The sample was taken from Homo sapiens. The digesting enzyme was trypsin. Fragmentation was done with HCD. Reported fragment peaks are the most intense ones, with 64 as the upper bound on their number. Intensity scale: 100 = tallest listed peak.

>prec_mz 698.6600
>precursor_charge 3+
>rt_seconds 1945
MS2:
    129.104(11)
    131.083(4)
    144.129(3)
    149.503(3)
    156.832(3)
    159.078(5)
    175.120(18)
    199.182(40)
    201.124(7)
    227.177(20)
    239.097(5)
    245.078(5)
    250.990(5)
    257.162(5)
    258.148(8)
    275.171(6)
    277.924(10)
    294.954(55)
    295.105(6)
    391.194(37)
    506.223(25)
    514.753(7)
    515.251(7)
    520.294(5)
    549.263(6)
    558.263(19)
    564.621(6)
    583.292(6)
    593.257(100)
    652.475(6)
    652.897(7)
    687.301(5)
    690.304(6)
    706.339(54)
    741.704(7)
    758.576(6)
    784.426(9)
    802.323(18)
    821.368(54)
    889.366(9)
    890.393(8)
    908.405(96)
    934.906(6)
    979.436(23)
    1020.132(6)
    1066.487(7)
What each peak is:
175.120: y1 +R
391.194: y3 +SE
506.223: y4 +D
593.257: y5 +S
706.339: y6 +L
821.368: y7 +D
908.405: y8 +S
979.436: y9 +A
227.177: b2 +II
784.426: b7
514.753: b9^2 +ED
558.263: b10^2 +S
890.393: y8-H2O
549.263: b10-H2O^2
199.182: a2
131.083: int. SA-CO
159.078: int. SA
201.124: int. LS
245.078: int. DE
258.148: int. KE
515.251: b9^2 M+1
Top candidate: IIKENADEDSASDLSDSER [very strong, 99%]
Chemical formula: C83H136N24O39; Precursor error: +8.8 ppm; Explained intensity: 72%; Bond coverage: 11 of 18; Protein match: Protein FAM217B (FAM217B, Q9NTX9); Species: Homo sapiens; Measured neutral mass: 2092.958 Da; Residues whose order the peaks leave open: K3-D7, E8-D9, S17-E18